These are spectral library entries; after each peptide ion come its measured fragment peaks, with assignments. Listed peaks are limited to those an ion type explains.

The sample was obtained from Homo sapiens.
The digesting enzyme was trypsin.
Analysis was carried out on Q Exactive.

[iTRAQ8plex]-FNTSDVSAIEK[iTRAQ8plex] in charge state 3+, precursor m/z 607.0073
102.055|74 [imm E];
258.145|56 [int(VSA)];
305.209|331 [tag ion];
424.284|109 [a1];
451.316|1000 [y1];
562.347|334 [y2-H2O];
566.321|432 [b2];
580.357|796 [y2];
649.352|79 [b3-H2O];
667.365|168 [b3];
693.442|279 [y3];
736.388|74 [b4-H2O];
754.401|141 [b4];
764.474|104 [y4];
851.511|84 [y5];
869.427|961 [b5];
968.496|112 [b6];
1037.517|281 [b7-H2O];
1055.528|86 [b7];
1108.562|95 [b8-H2O];
1126.569|91 [b8]
Conf.: 99%

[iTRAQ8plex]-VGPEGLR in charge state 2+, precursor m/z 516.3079
102.055|58 [imm E];
112.087|144 [imm R-NH3];
158.092|325 [y1-NH3];
175.119|1000 [y1];
328.198|79 [y3-NH3];
345.224|504 [y3];
376.282|147 [a1];
404.278|720 [b1];
461.300|226 [b2];
554.292|75 [y5-NH3];
571.320|151 [y5];
611.315|135 [y6-NH3];
628.341|656 [y6];
687.391|73 [b4];
744.417|129 [b5]
Conf.: 95%

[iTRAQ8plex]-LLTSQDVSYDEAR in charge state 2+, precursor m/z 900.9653
102.055|38 [imm E];
112.087|50 [imm R-NH3];
136.076|130 [imm Y];
158.092|161 [y1-NH3];
175.119|481 [y1];
229.131|72 [y2-NH3];
246.156|453 [y2];
331.125|45 [int(SQD)];
357.190|49 [y3-H2O];
366.132|40 [int(SYD)];
375.198|461 [y3];
390.299|189 [a1];
418.293|1000 [b1];
490.228|59 [y4];
503.386|65 [a2];
531.377|264 [b2];
614.417|53 [b3-H2O];
632.424|74 [b3];
653.292|51 [y5];
719.461|21 [b4];
740.322|107 [y6];
839.389|402 [y7];
954.410|75 [y8];
962.545|149 [b6];
1082.480|42 [y9];
1169.508|146 [y10];
1252.549|31 [y11-H2O];
1270.553|210 [y11];
1383.641|277 [y12]
Conf.: 99%

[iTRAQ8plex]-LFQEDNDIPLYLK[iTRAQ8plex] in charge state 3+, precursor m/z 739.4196
101.071|70 [imm Q];
102.055|69 [imm E];
136.076|342 [imm Y];
345.104|51 [int(DND)];
374.207|194 [int(PLY)];
390.299|161 [a1];
418.293|875 [b1];
451.315|1000 [y1];
469.304|82 [y5 2+];
537.368|93 [a2];
564.400|434 [y2];
565.356|277 [b2];
693.422|215 [b3];
727.464|376 [y3];
822.460|91 [b4];
840.550|84 [y4];
937.615|333 [y5];
1166.561|489 [b7];
1279.650|75 [b8]
Conf.: 99%